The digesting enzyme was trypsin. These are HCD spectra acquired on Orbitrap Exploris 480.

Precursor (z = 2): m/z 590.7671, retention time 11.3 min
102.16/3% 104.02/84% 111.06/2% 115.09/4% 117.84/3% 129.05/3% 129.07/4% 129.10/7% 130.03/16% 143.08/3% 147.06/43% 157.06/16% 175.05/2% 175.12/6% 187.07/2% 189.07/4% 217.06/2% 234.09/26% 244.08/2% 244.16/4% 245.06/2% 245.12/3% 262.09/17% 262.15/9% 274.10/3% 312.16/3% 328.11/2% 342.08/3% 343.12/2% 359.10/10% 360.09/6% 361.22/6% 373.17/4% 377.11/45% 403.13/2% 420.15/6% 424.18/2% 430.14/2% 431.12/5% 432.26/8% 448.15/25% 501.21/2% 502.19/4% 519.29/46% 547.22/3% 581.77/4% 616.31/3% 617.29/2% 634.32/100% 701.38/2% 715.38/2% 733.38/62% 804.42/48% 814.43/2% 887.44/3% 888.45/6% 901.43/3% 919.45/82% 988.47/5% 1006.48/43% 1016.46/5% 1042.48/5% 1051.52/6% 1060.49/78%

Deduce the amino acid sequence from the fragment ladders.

Charge 2+ and m/z 590.7671 put the neutral mass of the precursor at 1179.520 Da.

y series, C-terminal end first, starting from the mass of water plus a proton (19.018):
y1 175.12: +156.10 = R
y2 262.15: +87.03 = S
y3 361.22: +99.07 = V
y4 432.26: +71.04 = A
y5 519.29: +87.03 = S
y6 634.32: +115.03 = D
y7 733.38: +99.06 = V
y8 804.42: +71.04 = A
y9 919.45: +115.03 = D
y10 1006.48: +87.03 = S
From the final y ion to the full peptide (MH+): 174.05 = tentatively A + C, or S + S, order unknown

b series (read from the N-terminus; start 1.007, a proton):
b2 262.09: +261.08 = tentatively M(+15.99) + N, order unknown
b3 377.11: +115.02 = D
b4 448.15: +71.04 = A
b5 547.22: +99.07 = V

Combined: [174.05 Da]SDAVDSAVSR. These steps give only the mass of each gap.

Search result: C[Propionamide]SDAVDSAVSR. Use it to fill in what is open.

174.05 = C[Propionamide] (calculated 174.046)
The peptide's calculated mass is 1179.519 Da.

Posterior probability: 90%
Peak labels: y1 (175.12), y2 (262.15), y3 (361.22), y4 (432.26), y5 (519.29), y6 (634.32), y7 (733.38), y8 (804.42), y9 (919.45), y10 (1006.48), b2 (262.09), b3 (377.11), b4 (448.15), b5 (547.22), y2-NH3 (245.12), y6-H2O (616.31), y6-NH3 (617.29), y9-H2O (901.43), y10-H2O (988.47), b2-H2O (244.08), b3-H2O (359.10), b4-H2O (430.14), a1 (147.06), a2 (234.09), a4 (420.15), int. DA (187.07), int. SDA (274.10), int. SDAV (373.17)